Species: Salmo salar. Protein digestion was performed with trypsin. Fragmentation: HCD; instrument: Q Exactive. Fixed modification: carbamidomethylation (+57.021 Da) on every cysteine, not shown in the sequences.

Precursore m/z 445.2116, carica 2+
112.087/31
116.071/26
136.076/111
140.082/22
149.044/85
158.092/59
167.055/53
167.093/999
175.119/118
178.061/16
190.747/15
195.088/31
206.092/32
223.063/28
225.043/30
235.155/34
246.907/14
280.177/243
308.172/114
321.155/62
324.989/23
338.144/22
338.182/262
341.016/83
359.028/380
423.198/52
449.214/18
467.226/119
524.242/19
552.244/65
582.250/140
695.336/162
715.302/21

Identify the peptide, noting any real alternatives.
GFAFEYR [85%]; or something else [15%]

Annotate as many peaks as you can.
112.087 R-NH3 immonium | 136.076 Y immonium | 158.092 y1-NH3 | 175.119 y1 | 321.155 y2-NH3 | 338.182 y2 | 423.198 b4 | 449.214 y3-H2O | 467.226 y3 | 552.244 b5 | 715.302 b6

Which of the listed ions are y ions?
y1, y2 and y3.

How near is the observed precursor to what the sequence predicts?
With a calculated m/z of 445.2138, the error comes to -4.9 ppm.

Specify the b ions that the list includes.
b4, b5 and b6.

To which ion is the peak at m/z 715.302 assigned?
That peak, m/z 715.302, is b6: the first 6 residues (GFAFEY), charge 1+.